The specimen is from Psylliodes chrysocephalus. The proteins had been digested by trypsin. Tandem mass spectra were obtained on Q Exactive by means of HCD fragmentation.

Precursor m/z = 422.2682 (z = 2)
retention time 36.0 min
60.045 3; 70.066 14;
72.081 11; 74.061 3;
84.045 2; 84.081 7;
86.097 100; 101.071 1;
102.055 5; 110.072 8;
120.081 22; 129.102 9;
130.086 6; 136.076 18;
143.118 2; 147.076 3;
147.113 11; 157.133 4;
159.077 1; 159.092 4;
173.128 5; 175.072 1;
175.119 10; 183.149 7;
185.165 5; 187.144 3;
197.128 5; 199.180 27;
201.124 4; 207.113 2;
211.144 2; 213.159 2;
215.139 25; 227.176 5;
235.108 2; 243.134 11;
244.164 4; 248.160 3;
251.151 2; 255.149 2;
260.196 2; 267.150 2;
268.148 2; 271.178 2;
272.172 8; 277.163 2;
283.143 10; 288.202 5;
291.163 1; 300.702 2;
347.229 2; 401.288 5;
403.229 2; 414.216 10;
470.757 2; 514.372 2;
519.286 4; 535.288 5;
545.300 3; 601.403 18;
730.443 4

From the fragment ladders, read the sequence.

The precursor is at m/z 422.2682, its charge is 2+, and its neutral mass is 842.522 Da.

Here is the y series, read from the C-terminus and starting from water plus a proton (19.018):
y1 175.119: +156.101 = R
y2 288.202: +113.083 = L/I
y3 401.288: +113.086 = L/I
y4 514.372: +113.084 = L/I
y5 601.403: +87.031 = S
y6 730.443: +129.040 = E
Subtract the last y ion from the whole peptide (MH+): 113.09 = L/I

Matched to LESLILR, 842.523 Da calc. The masses do not tell L from I, so that choice is not read from the ladders.

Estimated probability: 99%
Fragment ions: [(175.119, "y1"), (288.202, "y2"), (401.288, "y3"), (514.372, "y4"), (601.403, "y5"), (730.443, "y6"), (243.134, "b2"), (271.178, "y2-NH3"), (215.139, "a2"), (173.128, "int. SL-CO"), (199.180, "int. LI-CO"), (201.124, "int. SL"), (227.176, "int. LI"), (60.045, "S immonium"), (84.045, "E-H2O immonium"), (86.097, "L/I immonium"), (102.055, "E immonium")]